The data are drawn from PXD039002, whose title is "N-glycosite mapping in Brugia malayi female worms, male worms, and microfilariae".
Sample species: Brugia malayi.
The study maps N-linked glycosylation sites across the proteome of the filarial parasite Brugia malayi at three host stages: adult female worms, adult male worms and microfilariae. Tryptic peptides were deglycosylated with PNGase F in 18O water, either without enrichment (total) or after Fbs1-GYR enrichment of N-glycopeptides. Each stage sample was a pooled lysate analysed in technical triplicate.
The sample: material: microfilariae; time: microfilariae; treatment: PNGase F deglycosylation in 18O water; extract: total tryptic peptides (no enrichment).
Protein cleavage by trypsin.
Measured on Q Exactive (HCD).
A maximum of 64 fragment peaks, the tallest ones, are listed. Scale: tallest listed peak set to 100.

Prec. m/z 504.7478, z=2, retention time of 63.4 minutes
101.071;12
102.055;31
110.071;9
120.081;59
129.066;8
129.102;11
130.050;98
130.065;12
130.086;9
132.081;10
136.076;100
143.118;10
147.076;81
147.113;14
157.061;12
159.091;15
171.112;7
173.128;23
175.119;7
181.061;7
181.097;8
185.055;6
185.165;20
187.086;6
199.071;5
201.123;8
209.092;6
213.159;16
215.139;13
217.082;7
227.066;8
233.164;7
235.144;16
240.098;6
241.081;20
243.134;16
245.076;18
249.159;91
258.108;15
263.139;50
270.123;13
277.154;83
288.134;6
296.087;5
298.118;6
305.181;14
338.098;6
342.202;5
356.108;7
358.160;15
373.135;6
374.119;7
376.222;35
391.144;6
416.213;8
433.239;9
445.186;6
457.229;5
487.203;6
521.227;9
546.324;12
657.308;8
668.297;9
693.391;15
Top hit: IYVLEDEQ (85%); else another sequence or form (15%)
Modifications: none
Molecular formula: C45H69N9O17
Monoisotopic mass: 1007.4811 Da
Precursor error: -0.1 ppm
Explained intensity: 65%
Cleavages seen: 4 of 7
Measured neutral mass: 1007.481 Da
Peak identities: 136.076 is imm. Y, 130.050 is y1-NH3, 249.159 is a2, 277.154 is b2, 147.076 is y1, 263.139 is int. YV, 376.222 is b3, 102.055 is imm. E, 185.165 is int. VL-CO, 245.076 is int. ED, 235.144 is int. YV-CO, 243.134 is int. LE, 213.159 is int. VL, 258.108 is y2-H2O, 358.160 is int. LED, 215.139 is int. LE-CO, 101.071 is imm. Q, 129.066 is y1-H2O, 227.066 is int. ED-H2O, 217.082 is int. ED-CO, 374.119 is y3-NH3, 373.135 is y3-H2O, 391.144 is y3, 487.203 is int. LEDE, 342.202 is int. VLE, 457.229 is int. VLED